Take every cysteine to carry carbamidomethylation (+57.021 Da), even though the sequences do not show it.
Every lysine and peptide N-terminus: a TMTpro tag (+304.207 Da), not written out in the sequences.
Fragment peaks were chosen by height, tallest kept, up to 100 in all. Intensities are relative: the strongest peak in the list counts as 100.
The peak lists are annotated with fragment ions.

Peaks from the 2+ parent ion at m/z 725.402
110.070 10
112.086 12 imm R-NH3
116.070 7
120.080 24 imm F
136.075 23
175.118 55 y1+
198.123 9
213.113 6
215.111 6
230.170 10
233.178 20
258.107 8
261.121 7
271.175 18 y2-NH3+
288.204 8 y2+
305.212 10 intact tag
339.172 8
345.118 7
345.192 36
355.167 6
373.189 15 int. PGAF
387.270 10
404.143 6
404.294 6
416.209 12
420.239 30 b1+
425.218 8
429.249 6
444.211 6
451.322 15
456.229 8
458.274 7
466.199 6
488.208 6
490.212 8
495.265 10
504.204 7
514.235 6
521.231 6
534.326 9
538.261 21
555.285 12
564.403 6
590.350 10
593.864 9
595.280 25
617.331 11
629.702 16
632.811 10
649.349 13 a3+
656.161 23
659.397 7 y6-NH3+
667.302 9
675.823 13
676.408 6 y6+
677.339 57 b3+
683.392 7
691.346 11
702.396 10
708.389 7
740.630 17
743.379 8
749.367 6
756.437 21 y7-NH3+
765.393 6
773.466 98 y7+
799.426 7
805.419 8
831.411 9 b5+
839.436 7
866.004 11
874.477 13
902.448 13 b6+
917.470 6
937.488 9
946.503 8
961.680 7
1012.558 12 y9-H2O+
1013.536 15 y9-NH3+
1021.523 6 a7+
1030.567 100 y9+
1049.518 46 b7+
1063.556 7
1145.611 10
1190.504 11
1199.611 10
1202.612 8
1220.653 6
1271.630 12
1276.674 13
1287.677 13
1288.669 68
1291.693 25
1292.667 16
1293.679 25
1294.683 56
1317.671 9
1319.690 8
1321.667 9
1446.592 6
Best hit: DQEPGAFIIR (very high, 99%)
Monoisotopic mass: 1448.7948 Da; Bond coverage: 8 of 9; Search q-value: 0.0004; From protein: Tensin-1 (TNS1, Q9HBL0); Location: 1583-1592; Precursor neutral mass: 1448.789 Da

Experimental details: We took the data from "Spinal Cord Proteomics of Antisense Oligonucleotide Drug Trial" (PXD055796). The sample is from Homo sapiens. Sample conditions: run type: fraction series; material: spinal cord tissue; extract: high-pH reversed-phase peptide fraction; fraction: 62. The protein sample was treated with trypsin for digestion. Tandem mass spectra were obtained on Orbitrap Astral by means of HCD fragmentation.